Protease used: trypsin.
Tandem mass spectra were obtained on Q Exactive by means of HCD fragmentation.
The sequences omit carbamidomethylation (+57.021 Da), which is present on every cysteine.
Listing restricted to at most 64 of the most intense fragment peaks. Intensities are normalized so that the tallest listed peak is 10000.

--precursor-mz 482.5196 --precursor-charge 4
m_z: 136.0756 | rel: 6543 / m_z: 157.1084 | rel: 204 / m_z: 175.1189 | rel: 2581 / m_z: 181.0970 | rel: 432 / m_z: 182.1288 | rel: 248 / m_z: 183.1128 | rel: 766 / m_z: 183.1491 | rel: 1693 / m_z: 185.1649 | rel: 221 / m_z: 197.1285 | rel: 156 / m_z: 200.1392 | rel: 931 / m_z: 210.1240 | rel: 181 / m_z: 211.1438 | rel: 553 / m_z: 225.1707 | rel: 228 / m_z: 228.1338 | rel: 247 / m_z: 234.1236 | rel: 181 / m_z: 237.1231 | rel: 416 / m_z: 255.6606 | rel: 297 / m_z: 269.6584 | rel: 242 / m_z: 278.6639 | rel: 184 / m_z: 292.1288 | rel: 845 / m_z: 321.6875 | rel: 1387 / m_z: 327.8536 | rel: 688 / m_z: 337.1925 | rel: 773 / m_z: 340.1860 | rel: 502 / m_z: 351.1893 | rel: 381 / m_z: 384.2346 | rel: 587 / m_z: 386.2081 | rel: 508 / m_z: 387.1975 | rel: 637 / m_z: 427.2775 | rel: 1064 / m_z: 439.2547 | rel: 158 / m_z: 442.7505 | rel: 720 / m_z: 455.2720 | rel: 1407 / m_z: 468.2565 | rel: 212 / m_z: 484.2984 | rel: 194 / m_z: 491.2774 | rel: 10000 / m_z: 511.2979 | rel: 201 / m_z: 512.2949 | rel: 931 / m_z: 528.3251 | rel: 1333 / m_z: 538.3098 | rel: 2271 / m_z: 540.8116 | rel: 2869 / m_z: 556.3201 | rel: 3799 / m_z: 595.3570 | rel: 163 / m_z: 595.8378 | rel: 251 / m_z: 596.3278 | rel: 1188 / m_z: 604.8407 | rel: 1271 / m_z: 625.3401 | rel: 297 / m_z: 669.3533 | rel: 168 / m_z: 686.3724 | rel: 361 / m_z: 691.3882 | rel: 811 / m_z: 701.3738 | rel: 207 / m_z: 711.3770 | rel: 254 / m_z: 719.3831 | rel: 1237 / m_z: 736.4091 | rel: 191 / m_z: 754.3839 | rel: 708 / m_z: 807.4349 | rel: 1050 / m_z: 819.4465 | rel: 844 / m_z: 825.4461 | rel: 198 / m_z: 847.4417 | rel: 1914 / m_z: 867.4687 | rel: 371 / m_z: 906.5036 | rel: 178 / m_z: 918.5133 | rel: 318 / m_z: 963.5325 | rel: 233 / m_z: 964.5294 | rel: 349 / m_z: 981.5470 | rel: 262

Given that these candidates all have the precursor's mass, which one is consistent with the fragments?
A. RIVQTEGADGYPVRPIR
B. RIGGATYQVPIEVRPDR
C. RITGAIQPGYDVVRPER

(B)
The b and y ion matches total 1 for A, 17 for B and 1 for C.

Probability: 99%
Peak identities: 491.2774 y8++; 136.0756 immonium Y; 556.3201 b6; 540.8116 y9++; 175.1189 y1; 538.3098 b6-H2O; 847.4417 b8; 183.1491 internal-PI-CO; 455.2720 b5; 321.6875 y5++; 528.3251 a6; 604.8407 y10++; 719.3831 b7; 596.3278 y10-NH3++; 427.2775 a5; 200.1392 internal-QV-CO; 292.1288 internal-YQ; 819.4465 a8; 691.3882 a7; 442.7505 y7++; 754.3839 y6-NH3; 327.8536 y8+++; 387.1975 y3; 384.2346 b4; 211.1438 internal-PI; 386.2081 y6++; 340.1860 internal-PIE; 351.1893 b7-H2O++; 867.4687 y7-NH3; 686.3724 y11++; 964.5294 y8-NH3; 625.3401 y5-NH3; 981.5470 y8; 595.8378 y10-H2O++; 228.1338 internal-QV; 269.6584 b6-H2O++; 963.5325 y8-H2O; 468.2565 internal-VRPD; 701.3738 b7-H2O; 157.1084 y1-H2O; 278.6639 b6++; 595.3570 internal-PIEVR; 439.2547 internal-VPIE; 197.1285 internal-VP